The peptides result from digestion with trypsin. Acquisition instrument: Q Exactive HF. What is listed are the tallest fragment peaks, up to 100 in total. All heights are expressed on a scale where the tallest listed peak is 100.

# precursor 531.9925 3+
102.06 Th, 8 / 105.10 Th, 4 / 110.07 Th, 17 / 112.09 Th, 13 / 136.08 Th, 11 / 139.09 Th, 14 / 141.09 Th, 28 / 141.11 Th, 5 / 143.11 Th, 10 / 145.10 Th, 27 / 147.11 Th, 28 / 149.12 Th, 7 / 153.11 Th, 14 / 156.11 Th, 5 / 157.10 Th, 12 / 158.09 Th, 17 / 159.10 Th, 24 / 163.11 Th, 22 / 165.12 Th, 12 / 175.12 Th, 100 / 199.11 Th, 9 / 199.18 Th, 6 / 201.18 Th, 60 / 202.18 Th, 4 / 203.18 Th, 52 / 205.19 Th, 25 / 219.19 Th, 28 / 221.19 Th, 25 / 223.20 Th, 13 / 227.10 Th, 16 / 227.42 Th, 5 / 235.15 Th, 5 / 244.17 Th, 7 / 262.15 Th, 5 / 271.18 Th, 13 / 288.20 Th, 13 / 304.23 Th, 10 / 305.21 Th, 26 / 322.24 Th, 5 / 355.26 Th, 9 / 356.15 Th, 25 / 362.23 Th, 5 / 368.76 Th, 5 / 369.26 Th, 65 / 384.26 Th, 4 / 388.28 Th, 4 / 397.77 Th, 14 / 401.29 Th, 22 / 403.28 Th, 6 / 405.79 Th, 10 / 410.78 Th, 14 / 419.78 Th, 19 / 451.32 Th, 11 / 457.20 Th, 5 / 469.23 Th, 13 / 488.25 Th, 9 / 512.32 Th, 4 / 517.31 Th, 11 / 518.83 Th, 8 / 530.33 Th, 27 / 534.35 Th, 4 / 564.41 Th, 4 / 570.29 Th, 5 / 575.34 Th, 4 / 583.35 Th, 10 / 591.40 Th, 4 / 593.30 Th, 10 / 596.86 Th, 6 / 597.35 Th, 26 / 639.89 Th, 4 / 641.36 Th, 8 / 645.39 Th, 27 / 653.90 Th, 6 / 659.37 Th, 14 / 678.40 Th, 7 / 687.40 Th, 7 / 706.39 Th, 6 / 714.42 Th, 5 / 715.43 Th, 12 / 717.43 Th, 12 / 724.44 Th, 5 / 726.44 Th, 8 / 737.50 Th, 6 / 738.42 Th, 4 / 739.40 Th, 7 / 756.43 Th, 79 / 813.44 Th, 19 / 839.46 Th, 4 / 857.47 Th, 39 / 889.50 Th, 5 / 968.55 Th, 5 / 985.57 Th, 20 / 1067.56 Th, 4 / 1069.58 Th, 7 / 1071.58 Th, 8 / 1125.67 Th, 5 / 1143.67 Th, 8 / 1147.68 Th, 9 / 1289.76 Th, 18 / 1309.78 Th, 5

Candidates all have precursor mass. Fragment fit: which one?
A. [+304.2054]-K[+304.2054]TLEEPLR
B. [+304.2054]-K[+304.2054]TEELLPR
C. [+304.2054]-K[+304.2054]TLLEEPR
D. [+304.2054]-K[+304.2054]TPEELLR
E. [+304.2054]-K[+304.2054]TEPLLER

D, i.e. [+304.2054]-K[+304.2054]TPEELLR. Matched b and y fragment ions: 8 for A, 6 for B, 6 for C, 10 for D and 7 for E.

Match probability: 99%
Ion assignments:
102.06 → immonium E
112.09 → immonium R-NH3
158.09 → y1-NH3
175.12 → y1
271.18 → y2-NH3
288.20 → y2
356.15 → internal PEE
369.26 → b1++
384.26 → y3-NH3
401.29 → y3
410.78 → b2-H2O++
419.78 → b2++
469.23 → internal PEEL
512.32 → y4-H2O
530.33 → y4
641.36 → y5-H2O
653.90 → b6++
659.37 → y5
738.42 → y6-H2O
739.40 → y6-NH3
756.43 → y6
839.46 → y7-H2O
857.47 → y7
1289.76 → b6-NH3